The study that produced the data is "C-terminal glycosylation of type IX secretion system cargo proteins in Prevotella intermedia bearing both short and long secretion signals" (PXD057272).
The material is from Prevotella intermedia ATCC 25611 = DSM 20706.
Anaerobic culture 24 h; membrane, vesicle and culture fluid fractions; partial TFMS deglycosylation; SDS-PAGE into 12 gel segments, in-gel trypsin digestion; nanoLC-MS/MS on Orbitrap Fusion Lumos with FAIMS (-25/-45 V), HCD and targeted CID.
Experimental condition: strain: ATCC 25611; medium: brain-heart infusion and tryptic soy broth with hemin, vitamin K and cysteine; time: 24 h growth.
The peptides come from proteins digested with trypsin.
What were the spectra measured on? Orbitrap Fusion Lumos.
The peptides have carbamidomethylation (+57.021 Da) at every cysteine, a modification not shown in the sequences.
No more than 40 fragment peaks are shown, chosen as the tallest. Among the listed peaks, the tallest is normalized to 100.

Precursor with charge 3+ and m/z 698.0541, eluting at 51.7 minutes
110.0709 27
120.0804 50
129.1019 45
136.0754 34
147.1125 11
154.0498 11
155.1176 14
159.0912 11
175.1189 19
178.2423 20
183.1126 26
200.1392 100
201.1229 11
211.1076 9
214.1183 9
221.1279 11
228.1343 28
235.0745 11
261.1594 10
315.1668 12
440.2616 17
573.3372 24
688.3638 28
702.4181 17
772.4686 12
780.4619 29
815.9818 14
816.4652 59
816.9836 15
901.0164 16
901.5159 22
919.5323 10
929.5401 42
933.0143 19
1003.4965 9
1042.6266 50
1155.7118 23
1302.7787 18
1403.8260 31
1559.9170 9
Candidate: NLSM[Oxidation]AGVTFIIIKDEVLGR
Estimated probability: 99%
Other contenders: nothing close
Calculated mass: 2091.1398 Da
What each peak is:
110.0709 27 ?
120.0804 50 Imm-F
129.1019 45 ?
136.0754 34 ?
147.1125 11 ?
154.0498 11 ?
155.1176 14 ?
159.0912 11 ?
175.1189 19 y1
178.2423 20 ?
183.1126 26 internal LS-18
200.1392 100 a2
201.1229 11 internal LS
211.1076 9 b2-17
214.1183 9 ?
221.1279 11 ?
228.1343 28 b2
235.0745 11 internal SM[Oxidation]
261.1594 10 internal FI
315.1668 12 b3
440.2616 17 ?
573.3372 24 y5
688.3638 28 y6
702.4181 17 y12^2+
772.4686 12 ?
780.4619 29 y14^2+
815.9818 14 y15^2+
816.4652 59 y7
816.9836 15 ?
901.0164 16 y17-64^2+
901.5159 22 y17-64^2+ isotope
919.5323 10 ?
929.5401 42 y8
933.0143 19 y17^2+
1003.4965 9 ?
1042.6266 50 y9
1155.7118 23 y10
1302.7787 18 y11
1403.8260 31 y12
1559.9170 9 y14